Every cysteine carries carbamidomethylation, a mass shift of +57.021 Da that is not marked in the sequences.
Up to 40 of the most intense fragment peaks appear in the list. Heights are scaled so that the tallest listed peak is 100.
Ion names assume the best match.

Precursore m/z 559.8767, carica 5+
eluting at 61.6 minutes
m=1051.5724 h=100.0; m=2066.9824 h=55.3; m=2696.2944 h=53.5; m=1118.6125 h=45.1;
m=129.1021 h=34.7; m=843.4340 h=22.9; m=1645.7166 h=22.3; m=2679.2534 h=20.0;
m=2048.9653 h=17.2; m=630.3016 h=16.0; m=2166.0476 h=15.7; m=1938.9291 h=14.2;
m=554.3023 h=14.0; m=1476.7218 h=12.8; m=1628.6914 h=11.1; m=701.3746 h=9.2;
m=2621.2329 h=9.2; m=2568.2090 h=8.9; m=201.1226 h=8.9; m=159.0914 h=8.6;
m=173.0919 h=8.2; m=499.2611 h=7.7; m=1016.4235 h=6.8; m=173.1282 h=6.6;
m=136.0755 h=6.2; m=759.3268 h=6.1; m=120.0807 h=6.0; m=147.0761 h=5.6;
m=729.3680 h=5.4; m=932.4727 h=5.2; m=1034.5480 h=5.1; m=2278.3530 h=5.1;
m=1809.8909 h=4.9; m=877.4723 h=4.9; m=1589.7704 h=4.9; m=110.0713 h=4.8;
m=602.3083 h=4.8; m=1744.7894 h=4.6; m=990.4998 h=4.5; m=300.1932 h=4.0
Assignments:
- y6, 602.3083
- y9, 1051.5724
- y15, 1809.8909
- y16, 1938.9291
- y17, 2066.9824
- y18, 2166.0476
- y21, 2568.2090
- y22, 2696.2944
- b4, 499.2611
- b5, 630.3016
- b6, 729.3680
- b14, 1744.7894
- b21, 2621.2329
- y9-NH3, 1034.5480
- y17-H2O, 2048.9653
- y22-NH3, 2679.2534
- a6, 701.3746
- immonium H, 110.0713
First choice: VQRDMVQETQREEDHRREGLQVG, 90%
Mods: none; Monoisotopic mass: 2794.3529 Da; Matched intensity: 58%; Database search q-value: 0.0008; Taxon: Mus musculus; Residues the ladder does not order: R3-D4, T9-D14, H15-R17, E18-Q21, V22-G23

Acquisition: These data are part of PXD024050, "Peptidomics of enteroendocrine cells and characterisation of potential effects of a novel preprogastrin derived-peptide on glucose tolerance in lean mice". The sample was prepared from Mus musculus. The peptides were analyzed without enzymatic digestion. The mass spectrometer was Q Exactive.